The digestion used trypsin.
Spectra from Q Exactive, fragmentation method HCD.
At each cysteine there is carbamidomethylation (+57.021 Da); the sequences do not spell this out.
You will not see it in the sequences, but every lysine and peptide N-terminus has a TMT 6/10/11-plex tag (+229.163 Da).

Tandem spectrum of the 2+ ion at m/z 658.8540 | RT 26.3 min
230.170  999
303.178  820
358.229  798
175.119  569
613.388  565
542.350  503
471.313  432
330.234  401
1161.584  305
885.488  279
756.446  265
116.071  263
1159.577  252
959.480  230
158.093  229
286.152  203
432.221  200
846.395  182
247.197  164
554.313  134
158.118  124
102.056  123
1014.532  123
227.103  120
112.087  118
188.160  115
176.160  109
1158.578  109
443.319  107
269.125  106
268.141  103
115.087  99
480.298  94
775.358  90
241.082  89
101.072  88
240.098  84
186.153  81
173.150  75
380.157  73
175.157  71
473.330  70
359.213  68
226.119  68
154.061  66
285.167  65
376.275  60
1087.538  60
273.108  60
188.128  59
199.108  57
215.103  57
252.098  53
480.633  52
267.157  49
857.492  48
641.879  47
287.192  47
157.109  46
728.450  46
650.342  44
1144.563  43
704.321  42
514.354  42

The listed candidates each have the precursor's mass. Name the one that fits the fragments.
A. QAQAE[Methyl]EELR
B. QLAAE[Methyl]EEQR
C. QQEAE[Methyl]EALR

Best fit: B

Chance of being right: 0.85
Peaks accounted for: 101.072: imm. Q | 102.056: imm. E | 112.087: imm. R-NH3 | 157.109: y1-H2O | 158.093: y1-NH3 | 175.119: y1 | 215.103: int(AE[Methyl]) | 230.170: intact tag | 273.108: int(E[Methyl]E) | 285.167: y2-H2O | 286.152: y2-NH3 | 303.178: y2 | 330.234: a1 | 358.229: b1 | 432.221: y3 | 443.319: a2 | 471.313: b2 | 514.354: a3 | 542.350: b3 | 613.388: b4 | 650.342: prec-NH3++ | 704.321: y5 | 728.450: a5 | 756.446: b5 | 775.358: y6 | 846.395: y7 | 857.492: a6 | 885.488: b6 | 959.480: y8 | 1014.532: b7